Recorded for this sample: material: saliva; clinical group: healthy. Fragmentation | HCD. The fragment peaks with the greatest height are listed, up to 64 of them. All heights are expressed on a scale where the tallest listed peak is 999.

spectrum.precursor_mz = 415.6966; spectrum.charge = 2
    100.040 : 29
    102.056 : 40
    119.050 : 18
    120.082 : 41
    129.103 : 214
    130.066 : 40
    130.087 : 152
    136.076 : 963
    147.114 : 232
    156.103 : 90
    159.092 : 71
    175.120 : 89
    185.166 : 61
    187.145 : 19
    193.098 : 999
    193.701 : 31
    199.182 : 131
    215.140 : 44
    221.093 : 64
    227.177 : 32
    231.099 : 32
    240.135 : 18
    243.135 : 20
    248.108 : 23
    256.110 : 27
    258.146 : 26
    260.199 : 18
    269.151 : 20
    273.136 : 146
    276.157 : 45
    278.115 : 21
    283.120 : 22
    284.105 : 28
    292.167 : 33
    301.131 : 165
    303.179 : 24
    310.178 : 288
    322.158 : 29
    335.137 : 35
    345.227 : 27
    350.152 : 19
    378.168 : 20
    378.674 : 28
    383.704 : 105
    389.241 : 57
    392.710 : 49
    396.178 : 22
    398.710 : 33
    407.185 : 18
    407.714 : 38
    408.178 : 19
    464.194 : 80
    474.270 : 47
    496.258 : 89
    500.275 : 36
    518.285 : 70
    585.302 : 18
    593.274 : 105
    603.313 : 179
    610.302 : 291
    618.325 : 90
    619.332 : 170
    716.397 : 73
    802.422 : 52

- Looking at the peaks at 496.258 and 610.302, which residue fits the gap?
  Observed 114.044, residue mass 114.043, matched to asparagine (N).

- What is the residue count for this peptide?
  It contains 6 residues.

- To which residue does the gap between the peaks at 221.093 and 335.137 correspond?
  They sit 114.044 apart, and that matches asparagine (N) (residue mass 114.043).

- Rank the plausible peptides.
  GYNWYK
Match confidence: highly likely, 90%

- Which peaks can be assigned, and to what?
  a2 193.098; immonium Y 136.076; y4 610.302; y2 310.178; y1 147.114; y1-H2O 129.103; internal NW 301.131; y1-NH3 130.087; internal NW-CO 273.136; y4-NH3 593.274; y3 496.258; internal YNW 464.194; immonium W 159.092; b2 221.093; b3 335.137; y2-H2O 292.167; internal WY-CO 322.158; y5-NH3²⁺ 378.674; internal YN 278.115; internal WY 350.152; prec-NH3²⁺ 407.185

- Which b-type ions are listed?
  b2 and b3.

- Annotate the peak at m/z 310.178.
  m/z 310.178 = y2; the last 2 residues (YK), charge 1+.

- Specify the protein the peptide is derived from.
  Cell adhesion molecule CEACAM7 (CEACAM7, Q14002), residues 64 to 69; the same sequence is also encoded elsewhere (other genes: 1).